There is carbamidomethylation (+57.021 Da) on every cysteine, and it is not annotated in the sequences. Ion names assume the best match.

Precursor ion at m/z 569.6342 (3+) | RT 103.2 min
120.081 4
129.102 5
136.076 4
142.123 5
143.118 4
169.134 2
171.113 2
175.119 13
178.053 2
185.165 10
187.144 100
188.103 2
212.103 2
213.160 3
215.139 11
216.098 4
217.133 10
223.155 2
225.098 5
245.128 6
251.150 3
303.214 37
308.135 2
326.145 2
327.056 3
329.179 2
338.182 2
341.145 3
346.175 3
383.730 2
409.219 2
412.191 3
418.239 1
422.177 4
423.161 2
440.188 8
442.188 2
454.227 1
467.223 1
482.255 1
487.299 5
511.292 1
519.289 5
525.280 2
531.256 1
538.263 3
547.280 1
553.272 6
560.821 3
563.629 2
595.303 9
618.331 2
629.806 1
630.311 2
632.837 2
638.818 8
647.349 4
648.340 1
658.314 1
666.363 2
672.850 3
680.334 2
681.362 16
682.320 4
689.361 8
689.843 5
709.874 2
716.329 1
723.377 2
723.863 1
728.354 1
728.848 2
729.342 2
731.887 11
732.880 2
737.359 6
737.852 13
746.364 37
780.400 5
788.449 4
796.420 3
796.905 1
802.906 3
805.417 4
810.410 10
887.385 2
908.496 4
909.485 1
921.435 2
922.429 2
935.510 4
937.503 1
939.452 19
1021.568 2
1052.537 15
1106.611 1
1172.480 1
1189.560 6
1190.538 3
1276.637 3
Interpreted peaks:
175.119 → y1
409.219 → y3
538.263 → y4
666.363 → y5
780.400 → y6
908.496 → y7
1021.568 → y8
511.292 → y8++
632.837 → y10++
681.362 → y11++
731.887 → y12++
805.417 → y13++
245.128 → b2
346.175 → b3
723.377 → b12++
648.340 → y5-H2O
672.850 → y11-NH3++
796.420 → y13-H2O++
796.905 → y13-NH3++
909.485 → b8-H2O
217.133 → a2
563.629 → p-H2O+++
120.081 → imm(F)
Match: PFTPNEIKNKEFSR
Assignment confidence: confident
Close rivals: n/a
Elemental formula: C77H119N21O23
Precursor mass error: +1.2 ppm
Intensity explained: 18%
Backbone bonds with an ion: 12 of 13
Neutral mass: 1705.881 Da
Order not fixed by the main ion series: N5-E6

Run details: Taxon: Staphylococcus aureus. Sample details: material: cytoplasmic proteins; method: label-free nanoLC-MS/MS. The protease used was trypsin.